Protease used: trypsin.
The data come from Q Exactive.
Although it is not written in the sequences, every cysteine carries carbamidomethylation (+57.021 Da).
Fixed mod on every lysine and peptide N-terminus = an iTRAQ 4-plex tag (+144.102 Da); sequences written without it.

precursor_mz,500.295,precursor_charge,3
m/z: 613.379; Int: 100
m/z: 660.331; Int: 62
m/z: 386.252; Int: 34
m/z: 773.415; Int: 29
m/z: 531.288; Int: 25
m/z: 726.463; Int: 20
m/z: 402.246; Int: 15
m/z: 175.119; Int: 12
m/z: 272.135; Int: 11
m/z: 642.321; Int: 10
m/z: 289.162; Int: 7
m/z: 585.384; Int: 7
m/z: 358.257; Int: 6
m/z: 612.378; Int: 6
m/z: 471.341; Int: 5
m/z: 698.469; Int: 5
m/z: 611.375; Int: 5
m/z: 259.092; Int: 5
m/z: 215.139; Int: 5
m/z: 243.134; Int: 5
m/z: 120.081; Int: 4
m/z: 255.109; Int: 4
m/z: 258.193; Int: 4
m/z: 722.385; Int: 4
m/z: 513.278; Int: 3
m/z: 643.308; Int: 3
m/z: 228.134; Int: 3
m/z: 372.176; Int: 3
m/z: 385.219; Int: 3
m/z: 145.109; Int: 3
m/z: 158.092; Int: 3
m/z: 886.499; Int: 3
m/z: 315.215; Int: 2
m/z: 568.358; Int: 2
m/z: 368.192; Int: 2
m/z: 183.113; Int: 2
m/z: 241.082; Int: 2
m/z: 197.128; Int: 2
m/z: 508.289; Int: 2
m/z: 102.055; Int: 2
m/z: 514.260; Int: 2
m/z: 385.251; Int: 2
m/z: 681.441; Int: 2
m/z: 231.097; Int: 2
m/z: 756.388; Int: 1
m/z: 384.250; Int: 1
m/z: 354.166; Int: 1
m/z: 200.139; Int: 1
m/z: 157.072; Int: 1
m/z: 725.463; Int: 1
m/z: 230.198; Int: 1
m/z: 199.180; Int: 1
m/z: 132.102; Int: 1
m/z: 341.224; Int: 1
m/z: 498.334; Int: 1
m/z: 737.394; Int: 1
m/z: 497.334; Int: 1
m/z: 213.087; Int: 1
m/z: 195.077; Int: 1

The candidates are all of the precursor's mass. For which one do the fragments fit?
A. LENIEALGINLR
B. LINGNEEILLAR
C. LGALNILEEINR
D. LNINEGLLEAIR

Pick C, LGALNILEEINR. b and y ions matched to peaks: 3 for A, 2 for B, 12 for C and 2 for D.

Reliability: 99%
Labelled peaks: 613.379 b5, 660.331 y5, 386.252 b3, 773.415 y6, 531.288 y4, 726.463 b6, 402.246 y3, 175.119 y1, 272.135 y2-NH3, 642.321 y5-H2O, 289.162 y2, 585.384 a5, 358.257 a3, 698.469 a6, 259.092 EE internal, 215.139 LE-CO internal, 243.134 LE internal, 258.193 b1, 513.278 y4-H2O, 643.308 y5-NH3, 228.134 LN internal, 372.176 LEE internal, 385.219 y3-NH3, 145.109 intact tag, 158.092 y1-NH3, 886.499 y7, 315.215 b2, 241.082 EE-H2O internal, 102.055 imm E, 514.260 y4-NH3, 231.097 EE-CO internal, 756.388 y6-NH3, 354.166 LEE-H2O internal, 200.139 LN-CO internal, 230.198 a1